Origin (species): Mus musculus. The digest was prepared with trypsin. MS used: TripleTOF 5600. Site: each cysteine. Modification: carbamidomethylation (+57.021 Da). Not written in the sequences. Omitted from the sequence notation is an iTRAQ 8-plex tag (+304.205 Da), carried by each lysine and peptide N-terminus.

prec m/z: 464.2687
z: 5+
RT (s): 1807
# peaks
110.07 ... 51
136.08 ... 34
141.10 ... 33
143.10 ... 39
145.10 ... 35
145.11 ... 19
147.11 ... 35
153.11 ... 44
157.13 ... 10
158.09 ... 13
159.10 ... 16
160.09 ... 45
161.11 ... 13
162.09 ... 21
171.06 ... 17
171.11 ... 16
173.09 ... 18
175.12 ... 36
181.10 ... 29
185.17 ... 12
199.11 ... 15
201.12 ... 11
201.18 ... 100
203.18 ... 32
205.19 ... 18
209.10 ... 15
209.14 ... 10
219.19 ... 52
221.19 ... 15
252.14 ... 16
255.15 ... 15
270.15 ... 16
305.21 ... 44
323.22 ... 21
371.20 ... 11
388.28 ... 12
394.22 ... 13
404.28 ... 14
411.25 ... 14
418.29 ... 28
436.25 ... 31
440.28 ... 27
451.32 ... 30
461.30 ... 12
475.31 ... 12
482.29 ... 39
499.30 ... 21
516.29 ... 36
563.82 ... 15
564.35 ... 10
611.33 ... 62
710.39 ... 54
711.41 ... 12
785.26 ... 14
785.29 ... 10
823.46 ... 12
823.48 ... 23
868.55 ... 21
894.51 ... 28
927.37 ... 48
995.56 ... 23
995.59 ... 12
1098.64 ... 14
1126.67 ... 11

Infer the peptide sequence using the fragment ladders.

Precursor record: m/z 464.2687 | charge 5+ | neutral mass 2316.307 Da.

y ladder (C-terminus first), start = water + proton (19.018):
y1 175.12: +156.10 = R
y3 411.25: +236.13 = a mass that would fit H + V
y4 482.29: +71.04 = A
y5 611.33: +129.04 = E
y6 710.39: +99.06 = V
y7 823.48: +113.09 = L/I
y8 894.51: +71.03 = A
y9 995.56: +101.05 = T
What remains between the final y ion and the whole peptide (MH+)? 1321.75 = residues left unassigned

b-ion series, N-terminus onward, starting at 1.007 (a proton):
b1 436.25: +435.24 = M with the terminal +304.21
b2 868.55: +432.30 = K(+304.21)

Across the two ladders, b 868.55 to the complement of y 995.56: 454.21 = residues left unassigned

These steps get as far as MK[454.21]TALVEA[236.13]R, leaving the gaps open. Read L as L or I.

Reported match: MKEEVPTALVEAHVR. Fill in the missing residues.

- EEVP: calculated 454.206, observed 454.21
- HV: calculated 236.127, observed 236.13
Calculated mass 2316.309 Da; observed 2316.307 Da.

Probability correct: 0.99
Marked peaks:
mz,ion
175.12,y1+
411.25,y3+
482.29,y4+
611.33,y5+
710.39,y6+
823.48,y7+
894.51,y8+
995.56,y9+
436.25,b1+
868.55,b2+
499.30,b3++
563.82,b4++
158.09,y1-NH3+
394.22,y3-NH3+
252.14,internal PTA-H2O
270.15,internal PTA
110.07,immonium H
305.21,cleaved tag